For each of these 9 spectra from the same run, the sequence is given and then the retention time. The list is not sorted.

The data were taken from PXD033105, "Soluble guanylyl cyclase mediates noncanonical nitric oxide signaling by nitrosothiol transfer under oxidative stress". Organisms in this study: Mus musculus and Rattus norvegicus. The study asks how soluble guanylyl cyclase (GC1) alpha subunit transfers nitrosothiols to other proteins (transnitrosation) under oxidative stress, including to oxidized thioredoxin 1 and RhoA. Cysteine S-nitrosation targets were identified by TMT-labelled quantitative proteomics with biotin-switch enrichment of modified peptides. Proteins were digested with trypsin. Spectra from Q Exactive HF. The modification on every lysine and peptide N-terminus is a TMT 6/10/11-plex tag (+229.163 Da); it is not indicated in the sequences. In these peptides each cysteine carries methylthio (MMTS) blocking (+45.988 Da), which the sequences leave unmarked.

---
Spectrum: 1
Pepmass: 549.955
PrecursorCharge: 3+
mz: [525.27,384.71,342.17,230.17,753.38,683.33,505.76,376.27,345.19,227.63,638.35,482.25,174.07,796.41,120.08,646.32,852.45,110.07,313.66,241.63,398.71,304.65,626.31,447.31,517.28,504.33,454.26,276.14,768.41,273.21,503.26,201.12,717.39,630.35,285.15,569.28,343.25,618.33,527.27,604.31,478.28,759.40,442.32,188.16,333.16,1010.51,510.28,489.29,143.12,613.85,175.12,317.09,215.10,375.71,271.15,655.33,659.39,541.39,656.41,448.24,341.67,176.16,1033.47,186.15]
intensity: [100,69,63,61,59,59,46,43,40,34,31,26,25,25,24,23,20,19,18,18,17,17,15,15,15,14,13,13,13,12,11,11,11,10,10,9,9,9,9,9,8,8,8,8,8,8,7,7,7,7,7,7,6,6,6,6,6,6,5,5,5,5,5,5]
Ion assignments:
- 110.07: imm(H)
- 215.10: VD internal
- 230.17: cleaved tag
- 241.63: b2++
- 276.14: b3-H2O++
- 285.15: b3++
- 304.65: b4-H2O++
- 313.66: b4++
- 333.16: b5-H2O++
- 342.17: b5++
- 345.19: b1
- 376.27: y1
- 398.71: b6++
- 448.24: b7++
- 454.26: a2
- 482.25: b2
- 503.26: y7-NH3++
- 505.76: b8++
- 525.27: y2
- 569.28: b3
- 626.31: b4
- 638.35: y3
- 655.33: a5
- 683.33: b5
- 753.38: y4
- 768.41: a6
- 796.41: b6
- 852.45: y5
- 1010.51: b8
Possible sequences:
1. DHSGGIVDICK	0.99
RT (min): 137.2

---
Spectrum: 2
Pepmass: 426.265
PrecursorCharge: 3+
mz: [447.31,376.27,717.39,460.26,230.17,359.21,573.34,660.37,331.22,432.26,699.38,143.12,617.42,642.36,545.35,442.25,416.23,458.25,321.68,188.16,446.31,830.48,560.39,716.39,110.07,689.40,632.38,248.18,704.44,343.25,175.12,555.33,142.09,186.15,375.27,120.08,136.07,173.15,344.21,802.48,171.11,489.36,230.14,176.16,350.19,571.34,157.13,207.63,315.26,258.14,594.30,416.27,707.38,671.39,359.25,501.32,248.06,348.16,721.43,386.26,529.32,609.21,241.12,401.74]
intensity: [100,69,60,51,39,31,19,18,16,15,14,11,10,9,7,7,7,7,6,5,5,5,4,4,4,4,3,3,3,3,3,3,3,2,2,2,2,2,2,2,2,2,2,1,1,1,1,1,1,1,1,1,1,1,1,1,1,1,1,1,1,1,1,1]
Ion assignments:
- 143.12: GL-CO internal
- 171.11: GL internal
- 230.17: cleaved tag
- 258.14: LSG internal
- 331.22: a1
- 344.21: y5-NH3++
- 359.21: b1
- 359.25: y1-NH3
- 376.27: y1
- 432.26: a2
- 442.25: b2-H2O
- 447.31: y2
- 460.26: b2
- 545.35: a3
- 555.33: b3-H2O
- 560.39: y3
- 573.34: b3
- 617.42: y4
- 632.38: a4
- 642.36: b4-H2O
- 660.37: b4
- 689.40: a5
- 699.38: b5-H2O
- 704.44: y5
- 717.39: b5
- 802.48: a6
- 830.48: b6
Possible sequences:
1. ETLSGLAK	0.99
RT (min): 116.5

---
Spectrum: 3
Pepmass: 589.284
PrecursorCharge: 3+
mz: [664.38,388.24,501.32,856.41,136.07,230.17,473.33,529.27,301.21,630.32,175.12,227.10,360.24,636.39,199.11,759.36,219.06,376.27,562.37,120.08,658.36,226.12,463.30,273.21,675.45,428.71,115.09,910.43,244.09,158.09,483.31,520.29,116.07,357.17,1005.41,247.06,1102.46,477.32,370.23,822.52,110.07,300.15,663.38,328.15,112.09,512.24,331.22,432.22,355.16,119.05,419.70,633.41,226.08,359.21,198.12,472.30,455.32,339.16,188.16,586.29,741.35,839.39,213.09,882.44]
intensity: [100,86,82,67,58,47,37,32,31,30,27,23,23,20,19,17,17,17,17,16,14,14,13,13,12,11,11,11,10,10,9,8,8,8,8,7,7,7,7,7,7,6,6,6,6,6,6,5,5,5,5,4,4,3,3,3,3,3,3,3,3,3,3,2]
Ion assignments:
- 112.09: imm(R-NH3)
- 136.07: imm(Y)
- 158.09: y1-NH3
- 175.12: y1
- 198.12: PQ-CO internal
- 199.11: TP internal
- 219.06: PC-CO internal
- 226.12: PQ internal
- 227.10: PE internal
- 230.17: cleaved tag
- 247.06: PC internal
- 273.21: a1
- 301.21: b1
- 328.15: PET internal
- 355.16: PQE internal
- 360.24: a2
- 370.23: b2-H2O
- 388.24: b2
- 419.70: y7-H2O++
- 428.71: y7++
- 432.22: y3
- 473.33: a3
- 483.31: b3-H2O
- 501.32: b3
- 512.24: y4-NH3
- 529.27: y4
- 630.32: y5
- 636.39: a4
- 664.38: b4
- 741.35: y6-H2O
- 759.36: y6
- 839.39: y7-NH3
- 856.41: y7
- 882.44: a6
- 910.43: b6
- 1005.41: y8
- 1102.46: y9
Possible sequences:
1. ASLYPCPETPQER	0.99
RT (min): 142.7

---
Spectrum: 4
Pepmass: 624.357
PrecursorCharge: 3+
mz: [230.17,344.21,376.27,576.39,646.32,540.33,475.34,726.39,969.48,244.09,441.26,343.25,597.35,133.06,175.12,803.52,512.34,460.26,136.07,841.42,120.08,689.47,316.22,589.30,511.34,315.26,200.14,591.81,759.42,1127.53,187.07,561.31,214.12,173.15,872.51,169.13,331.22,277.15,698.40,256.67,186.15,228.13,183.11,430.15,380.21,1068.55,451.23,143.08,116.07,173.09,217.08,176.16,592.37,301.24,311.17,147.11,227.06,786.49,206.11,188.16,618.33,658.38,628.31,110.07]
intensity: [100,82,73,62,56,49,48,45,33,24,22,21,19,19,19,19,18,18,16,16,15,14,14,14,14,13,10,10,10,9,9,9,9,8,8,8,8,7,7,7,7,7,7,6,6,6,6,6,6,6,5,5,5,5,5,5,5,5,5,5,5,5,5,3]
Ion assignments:
- 187.07: GE internal
- 200.14: QV-CO internal
- 214.12: VN internal
- 228.13: QV internal
- 230.17: cleaved tag
- 244.09: DQ internal
- 316.22: a1
- 344.21: b1
- 376.27: y1
- 430.15: GEDQ internal
- 441.26: b2
- 475.34: y2
- 512.34: a3
- 540.33: b3
- 576.39: y3
- 597.35: b4
- 689.47: y4
- 698.40: a5
- 726.39: b5
- 786.49: y5-NH3
- 803.52: y5
- 841.42: b6
- 969.48: b7
- 1068.55: b8
Possible sequences:
1. NPVGEDQVNLTVK	0.99
RT (min): 136.5

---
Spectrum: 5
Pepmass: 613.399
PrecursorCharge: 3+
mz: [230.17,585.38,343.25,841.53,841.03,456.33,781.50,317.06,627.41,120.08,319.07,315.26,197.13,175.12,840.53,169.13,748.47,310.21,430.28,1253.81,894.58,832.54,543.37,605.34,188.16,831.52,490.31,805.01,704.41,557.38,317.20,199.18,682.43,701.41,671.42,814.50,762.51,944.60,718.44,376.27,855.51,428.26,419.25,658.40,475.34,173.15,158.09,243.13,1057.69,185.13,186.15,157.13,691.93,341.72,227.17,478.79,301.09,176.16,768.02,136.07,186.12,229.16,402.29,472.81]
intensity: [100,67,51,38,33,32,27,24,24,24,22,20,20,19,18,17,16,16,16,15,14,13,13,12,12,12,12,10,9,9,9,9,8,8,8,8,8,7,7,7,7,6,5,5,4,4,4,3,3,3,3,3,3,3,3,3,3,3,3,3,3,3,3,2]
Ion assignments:
- 158.09: y1-NH3
- 169.13: PV-CO internal
- 175.12: y1
- 197.13: PV internal
- 199.18: LL-CO internal
- 227.17: LL internal
- 230.17: cleaved tag
- 243.13: LE internal
- 310.21: PVL internal
- 315.26: a1
- 343.25: b1
- 456.33: b2
- 472.81: y6++
- 557.38: a3
- 585.38: b3
- 627.41: y9++
- 682.43: b4
- 691.93: y10++
- 701.41: y4-NH3
- 718.44: y4
- 748.47: y11++
- 768.02: b10++
- 781.50: b5
- 814.50: y5-NH3
- 831.52: y5
- 832.54: b11++
- 894.58: b6
- 944.60: y6
- 1057.69: y7
- 1253.81: y9
Possible sequences:
1. LLEPVLLLGKER	0.99
RT (min): 167.6

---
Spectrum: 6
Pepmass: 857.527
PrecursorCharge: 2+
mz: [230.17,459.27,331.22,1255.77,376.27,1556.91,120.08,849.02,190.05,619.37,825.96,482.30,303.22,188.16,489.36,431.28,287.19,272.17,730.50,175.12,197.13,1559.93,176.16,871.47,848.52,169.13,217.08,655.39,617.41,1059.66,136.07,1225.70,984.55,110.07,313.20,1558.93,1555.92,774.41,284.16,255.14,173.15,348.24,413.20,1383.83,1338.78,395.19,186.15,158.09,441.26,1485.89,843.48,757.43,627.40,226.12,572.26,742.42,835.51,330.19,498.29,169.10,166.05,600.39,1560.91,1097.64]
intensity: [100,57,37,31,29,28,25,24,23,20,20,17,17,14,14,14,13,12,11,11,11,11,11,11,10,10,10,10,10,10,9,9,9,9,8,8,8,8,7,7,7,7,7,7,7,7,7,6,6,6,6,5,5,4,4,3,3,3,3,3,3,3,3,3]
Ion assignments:
- 169.13: PV-CO internal
- 197.13: PV internal
- 217.08: SE internal
- 226.12: QP internal
- 230.17: cleaved tag
- 284.16: PVS internal
- 303.22: a1
- 331.22: b1
- 376.27: y1
- 413.20: PVSE internal
- 431.28: a2
- 441.26: b2-H2O
- 459.27: b2
- 489.36: y2
- 600.39: y3-NH3
- 617.41: y3
- 627.40: a4
- 655.39: b4
- 730.50: y4
- 742.42: b5
- 843.48: a6
- 848.52: precursor-H2O++
- 849.02: precursor-NH3++
- 871.47: b6
- 984.55: b7
- 1059.66: y7
- 1097.64: b8
- 1225.70: b9
- 1255.77: y9
- 1338.78: b10
- 1383.83: y10
Possible sequences:
1. TQPVSEILQLK	0.99
RT (min): 166.0

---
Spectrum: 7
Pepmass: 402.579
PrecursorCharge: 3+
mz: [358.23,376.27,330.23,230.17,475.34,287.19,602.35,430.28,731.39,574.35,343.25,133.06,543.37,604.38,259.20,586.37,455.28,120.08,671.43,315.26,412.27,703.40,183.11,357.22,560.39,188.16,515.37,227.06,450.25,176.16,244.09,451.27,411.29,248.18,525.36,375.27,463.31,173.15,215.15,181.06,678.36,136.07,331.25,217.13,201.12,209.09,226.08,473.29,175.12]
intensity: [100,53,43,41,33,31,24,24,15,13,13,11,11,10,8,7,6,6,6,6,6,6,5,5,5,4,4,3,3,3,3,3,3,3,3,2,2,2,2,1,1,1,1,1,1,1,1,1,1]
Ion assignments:
- 120.08: imm(F)
- 230.17: cleaved tag
- 259.20: a1
- 287.19: b1
- 330.23: a2
- 358.23: b2
- 376.27: y1
- 451.27: y6-H2O++
- 455.28: b3
- 475.34: y2
- 574.35: a4
- 586.37: y3-H2O
- 602.35: b4
- 604.38: y3
- 703.40: a5
- 731.39: b5
Possible sequences:
1. GAPFEVK	0.99
RT (min): 118.5

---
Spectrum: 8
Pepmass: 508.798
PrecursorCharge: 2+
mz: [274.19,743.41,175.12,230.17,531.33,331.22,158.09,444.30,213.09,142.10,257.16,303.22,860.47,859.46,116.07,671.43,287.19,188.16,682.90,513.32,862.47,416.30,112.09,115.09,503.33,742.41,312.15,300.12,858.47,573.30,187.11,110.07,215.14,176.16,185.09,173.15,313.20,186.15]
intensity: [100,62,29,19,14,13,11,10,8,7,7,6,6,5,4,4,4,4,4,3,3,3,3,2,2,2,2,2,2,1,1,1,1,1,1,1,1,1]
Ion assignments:
- 112.09: imm(R-NH3)
- 158.09: y1-NH3
- 175.12: y1
- 185.09: SP internal
- 213.09: PD internal
- 230.17: cleaved tag
- 257.16: y2-NH3
- 274.19: y2
- 300.12: SPD internal
- 303.22: a1
- 312.15: PDV internal
- 331.22: b1
- 416.30: a2
- 444.30: b2
- 503.33: a3
- 513.32: b3-H2O
- 531.33: b3
- 573.30: y5
- 743.41: b5
Possible sequences:
1. TISPDVR	0.98
RT (min): 76.7

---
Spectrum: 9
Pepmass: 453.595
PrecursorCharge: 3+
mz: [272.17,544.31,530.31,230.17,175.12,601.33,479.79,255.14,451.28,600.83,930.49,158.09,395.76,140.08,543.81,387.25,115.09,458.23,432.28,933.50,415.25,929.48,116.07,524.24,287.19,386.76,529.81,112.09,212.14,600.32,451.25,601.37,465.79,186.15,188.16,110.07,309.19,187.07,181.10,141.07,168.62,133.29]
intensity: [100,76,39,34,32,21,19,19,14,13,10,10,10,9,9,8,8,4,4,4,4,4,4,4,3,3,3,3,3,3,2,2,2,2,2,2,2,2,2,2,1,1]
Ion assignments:
- 112.09: imm(R-NH3)
- 158.09: y1-NH3
- 175.12: y1
- 187.07: EG internal
- 230.17: cleaved tag
- 255.14: y2-NH3
- 272.17: y2
- 287.19: b1
- 386.76: b3++
- 387.25: a2
- 415.25: b2
- 451.28: b4++
- 458.23: y4
- 479.79: b5++
- 544.31: b6++
Possible sequences:
1. GQKEGEPR	0.99
RT (min): 34.4